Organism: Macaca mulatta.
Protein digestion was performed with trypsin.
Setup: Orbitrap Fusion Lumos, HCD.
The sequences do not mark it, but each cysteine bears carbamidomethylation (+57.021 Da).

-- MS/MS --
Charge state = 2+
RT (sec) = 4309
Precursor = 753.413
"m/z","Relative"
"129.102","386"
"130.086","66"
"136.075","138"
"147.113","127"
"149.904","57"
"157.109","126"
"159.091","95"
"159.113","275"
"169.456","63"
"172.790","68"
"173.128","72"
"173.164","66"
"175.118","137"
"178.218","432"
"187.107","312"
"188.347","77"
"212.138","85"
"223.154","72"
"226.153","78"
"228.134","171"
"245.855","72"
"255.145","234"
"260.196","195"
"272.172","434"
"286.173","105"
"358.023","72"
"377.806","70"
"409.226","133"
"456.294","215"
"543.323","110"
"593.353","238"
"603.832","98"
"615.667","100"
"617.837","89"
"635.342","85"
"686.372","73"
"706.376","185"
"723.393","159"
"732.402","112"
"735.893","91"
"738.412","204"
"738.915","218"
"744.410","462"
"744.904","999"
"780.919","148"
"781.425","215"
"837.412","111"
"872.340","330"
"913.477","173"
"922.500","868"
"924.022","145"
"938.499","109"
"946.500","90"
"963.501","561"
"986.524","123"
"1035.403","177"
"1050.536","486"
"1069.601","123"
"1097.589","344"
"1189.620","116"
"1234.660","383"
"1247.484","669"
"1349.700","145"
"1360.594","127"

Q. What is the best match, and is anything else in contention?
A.
1. VSLRSPSGEALHPR | almost certain

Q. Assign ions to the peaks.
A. 175.118 is y1+, 272.172 is y2+, 409.226 is y3+, 593.353 is y5+, 963.501 is y9+, 1050.536 is y10+, 603.832 is y11++, 187.107 is b2+, 456.294 is b4+, 543.323 is b5+, 913.477 is b9+, 1097.589 is b11+, 1234.660 is b12+, 617.837 is b12++, 157.109 is y1-H2O+, 255.145 is y2-NH3+, 1189.620 is y11-NH3+, 159.113 is a2+, 1069.601 is a11+, 744.410 is parent-H2O++, 744.904 is parent-NH3++

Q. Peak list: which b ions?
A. b2, b4, b5, b9, b11 and b12.

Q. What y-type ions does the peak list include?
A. y1, y2, y3, y5, y9, y10 and y11.

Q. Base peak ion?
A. The signal at m/z 744.904 is annotated parent-NH3++: the whole peptide after loss of ammonia.

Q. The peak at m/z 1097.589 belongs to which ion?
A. The signal at m/z 1097.589 corresponds to b11+, namely the first 11 residues (VSLRSPSGEAL), charge 1+.